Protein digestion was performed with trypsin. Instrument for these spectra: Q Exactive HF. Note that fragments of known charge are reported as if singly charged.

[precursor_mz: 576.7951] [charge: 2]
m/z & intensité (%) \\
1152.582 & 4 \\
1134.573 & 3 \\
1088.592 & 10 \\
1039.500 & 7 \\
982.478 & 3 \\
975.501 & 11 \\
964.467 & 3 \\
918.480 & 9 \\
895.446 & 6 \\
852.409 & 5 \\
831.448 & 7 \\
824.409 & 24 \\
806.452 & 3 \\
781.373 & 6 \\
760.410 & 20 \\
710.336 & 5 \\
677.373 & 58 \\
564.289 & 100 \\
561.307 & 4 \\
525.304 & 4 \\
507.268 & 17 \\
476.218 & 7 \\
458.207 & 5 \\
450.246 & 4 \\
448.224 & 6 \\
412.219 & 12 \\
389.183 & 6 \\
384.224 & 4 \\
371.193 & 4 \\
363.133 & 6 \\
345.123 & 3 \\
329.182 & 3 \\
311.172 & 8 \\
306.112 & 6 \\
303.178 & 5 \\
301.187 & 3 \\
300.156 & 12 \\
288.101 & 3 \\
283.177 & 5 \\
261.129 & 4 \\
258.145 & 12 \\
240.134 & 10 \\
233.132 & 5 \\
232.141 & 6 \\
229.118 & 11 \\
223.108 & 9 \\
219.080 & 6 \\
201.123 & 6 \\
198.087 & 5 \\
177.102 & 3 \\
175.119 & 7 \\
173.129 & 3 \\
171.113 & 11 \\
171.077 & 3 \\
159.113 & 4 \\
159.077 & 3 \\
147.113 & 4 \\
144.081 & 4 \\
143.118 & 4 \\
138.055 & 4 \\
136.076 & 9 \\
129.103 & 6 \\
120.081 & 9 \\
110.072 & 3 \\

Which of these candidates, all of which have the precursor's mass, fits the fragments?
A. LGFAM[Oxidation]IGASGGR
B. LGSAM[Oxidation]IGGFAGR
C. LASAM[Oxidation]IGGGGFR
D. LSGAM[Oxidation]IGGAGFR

Candidate B, LGSAM[Oxidation]IGGFAGR. Looking at matched b and y ions, we get 5 for A, 16 for B, 2 for C and 13 for D.

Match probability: 0.99
Annotation:
y6: 564.289
y7: 677.373
y8: 824.409
y8-CH4SO: 760.410
y5: 507.268
b5-CH4SO: 412.219
b3: 258.145
b2: 171.113
y11-CH4SO: 975.501
b3-H2O: 240.134
imm(F): 120.081
y10-CH4SO: 918.480
b4-H2O: 311.172
b5: 476.218
y11: 1039.500
y9-CH4SO: 831.448
y1: 175.119
internal GSAM[Oxidation]: 363.133
internal AM[Oxidation]: 219.080
internal SAM[Oxidation]: 306.112
y9++: 448.224
internal AM[Oxidation]IG: 389.183
y2: 232.141
y9: 895.446
internal M[Oxidation]I-CO: 233.132
y3: 303.178
b5-H2O: 458.207
precursor: 1152.582
b6-CH4SO: 525.304
internal M[Oxidation]I: 261.129
a2: 143.118
y4: 450.246
y10: 982.478
a4: 301.187
internal SA: 159.077
internal SAM[Oxidation]-H2O: 288.101
b4: 329.182
y10-H2O: 964.467